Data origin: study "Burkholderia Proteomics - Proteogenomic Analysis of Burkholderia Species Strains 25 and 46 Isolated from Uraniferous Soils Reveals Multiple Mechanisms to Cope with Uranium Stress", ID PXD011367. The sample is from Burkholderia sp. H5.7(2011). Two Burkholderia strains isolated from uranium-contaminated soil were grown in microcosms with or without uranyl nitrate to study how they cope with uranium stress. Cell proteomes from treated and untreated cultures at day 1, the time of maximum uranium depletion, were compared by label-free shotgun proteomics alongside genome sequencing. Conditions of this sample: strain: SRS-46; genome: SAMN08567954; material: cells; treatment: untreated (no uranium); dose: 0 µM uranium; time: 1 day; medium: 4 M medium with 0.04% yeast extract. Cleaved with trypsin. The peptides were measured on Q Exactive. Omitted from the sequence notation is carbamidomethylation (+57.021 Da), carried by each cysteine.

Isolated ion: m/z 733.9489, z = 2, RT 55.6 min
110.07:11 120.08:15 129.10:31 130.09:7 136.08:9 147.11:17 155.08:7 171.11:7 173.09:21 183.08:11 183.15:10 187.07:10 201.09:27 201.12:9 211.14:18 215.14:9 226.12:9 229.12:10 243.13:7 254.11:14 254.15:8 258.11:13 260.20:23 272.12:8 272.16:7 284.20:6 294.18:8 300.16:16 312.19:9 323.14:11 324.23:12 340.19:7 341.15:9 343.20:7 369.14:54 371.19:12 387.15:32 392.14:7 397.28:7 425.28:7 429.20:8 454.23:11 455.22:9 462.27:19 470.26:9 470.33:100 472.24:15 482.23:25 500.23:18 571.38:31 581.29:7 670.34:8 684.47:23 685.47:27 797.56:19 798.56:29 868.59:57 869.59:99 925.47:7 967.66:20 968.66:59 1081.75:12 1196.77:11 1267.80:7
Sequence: EAADLVALLTPIIK - 0.99
Precursor mass error: +5.2 ppm
Intensity explained: 64%
Bonds covered: 11 of 13
Measured neutral mass: 1465.883 Da
Stretches of unproven order: E1-A2, P11-I12
Explained peaks: 470.33 y4; 868.59 y8; 369.14 b4-H2O; 387.15 b4; 571.38 y5; 129.10 y1-H2O; 201.09 b2; 482.23 b5-H2O; 260.20 y2; 684.47 y6; 173.09 a2; 967.66 y9; 797.56 y7; 500.23 b5; 211.14 internal PI; 147.11 y1; 300.16 internal ADL; 472.24 a5; 254.11 b3-H2O; 258.11 internal AAD; 324.23 internal PII; 371.19 internal AADL; 183.08 b2-H2O; 187.07 internal AD; 183.15 internal PI-CO; 229.12 internal DL; 201.12 internal DL-CO; 215.14 internal LT; 312.19 internal LTP; 670.34 b7; 272.12 b3; 294.18 internal LTP-H2O; 581.29 b6-H2O; 397.28 internal LVAL; 130.09 y1-NH3; 171.11 internal VA; 425.28 internal LLTP; 284.20 internal LVA